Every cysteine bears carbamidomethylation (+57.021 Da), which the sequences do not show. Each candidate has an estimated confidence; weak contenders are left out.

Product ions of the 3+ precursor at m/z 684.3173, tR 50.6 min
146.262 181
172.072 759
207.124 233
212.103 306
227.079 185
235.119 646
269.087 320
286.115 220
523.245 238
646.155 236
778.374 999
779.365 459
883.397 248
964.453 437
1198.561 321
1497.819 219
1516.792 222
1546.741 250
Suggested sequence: NGNPNGEGLPHWPEYNQK [90%]
Mods: none
Calculated mass: 2049.9293 Da
Mass error: +0.4 ppm
Intensity explained: 65%
Bonds covered: 5 of 17
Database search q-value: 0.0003
Residues the ladder does not order: N1-G2, P4-L9, P10-H11, P13-K18
Marked peaks: 172.07 = b2, 207.12 = internal PH-CO, 212.10 = internal NP, 235.12 = internal PH, 269.09 = b3-NH3, 286.12 = b3, 778.37 = y6, 964.45 = y7, 1198.56 = y9

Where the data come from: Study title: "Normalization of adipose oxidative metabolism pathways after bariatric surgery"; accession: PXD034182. The sample was prepared from Homo sapiens. The sample: material: subcutaneous abdominal adipose tissue; clinical group: morbid obesity; time: baseline (at surgery). enzyme=trypsin. Fragmentation by HCD; spectra measured on Q Exactive HF.